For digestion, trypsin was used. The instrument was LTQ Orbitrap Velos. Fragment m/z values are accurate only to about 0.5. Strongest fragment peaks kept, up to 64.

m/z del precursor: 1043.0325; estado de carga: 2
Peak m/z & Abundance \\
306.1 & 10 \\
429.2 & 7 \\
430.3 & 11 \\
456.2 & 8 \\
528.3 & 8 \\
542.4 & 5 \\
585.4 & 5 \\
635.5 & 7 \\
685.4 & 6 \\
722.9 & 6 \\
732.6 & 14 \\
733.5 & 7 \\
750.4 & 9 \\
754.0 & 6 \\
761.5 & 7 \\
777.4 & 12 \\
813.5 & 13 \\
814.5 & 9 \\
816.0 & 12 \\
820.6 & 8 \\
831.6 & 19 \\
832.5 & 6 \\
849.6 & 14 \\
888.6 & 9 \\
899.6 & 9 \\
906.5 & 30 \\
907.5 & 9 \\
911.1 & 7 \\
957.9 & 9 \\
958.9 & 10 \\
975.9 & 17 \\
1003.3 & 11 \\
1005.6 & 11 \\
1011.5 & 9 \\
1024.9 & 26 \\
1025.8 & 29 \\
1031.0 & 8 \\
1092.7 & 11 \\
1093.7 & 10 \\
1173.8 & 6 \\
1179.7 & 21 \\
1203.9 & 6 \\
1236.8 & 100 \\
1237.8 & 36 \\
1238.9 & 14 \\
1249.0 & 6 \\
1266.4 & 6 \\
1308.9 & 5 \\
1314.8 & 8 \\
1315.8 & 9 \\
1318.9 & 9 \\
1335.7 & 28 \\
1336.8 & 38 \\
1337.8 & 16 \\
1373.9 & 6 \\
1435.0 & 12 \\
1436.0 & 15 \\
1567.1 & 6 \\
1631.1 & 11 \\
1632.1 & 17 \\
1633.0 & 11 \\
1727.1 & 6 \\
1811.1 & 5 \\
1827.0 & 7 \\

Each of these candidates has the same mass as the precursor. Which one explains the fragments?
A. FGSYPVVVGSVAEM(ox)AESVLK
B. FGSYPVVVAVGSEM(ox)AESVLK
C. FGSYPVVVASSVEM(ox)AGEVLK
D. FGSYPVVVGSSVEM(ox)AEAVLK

D, namely FGSYPVVVGSSVEM(ox)AEAVLK.

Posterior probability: 0.99
Marked peaks: y4 430.3, y5-NH3 542.4, b7-H2O 732.6, b7-H2O M+1 733.5, b7 750.4, y7 777.4, y16++ 816.0, b8-H2O 831.6, b8-H2O M+1 832.5, b8 849.6, b9-H2O or y8-H2O 888.6, y8 or b9 906.5, y9 1005.6, y10 1092.7, y11 or b12 1179.7, y12 1236.8, y12 M+1 1237.8, b13 1308.9, y13-NH3 1318.9, y13 1335.7, y14 1435.0, y16 1631.1, b17 1727.1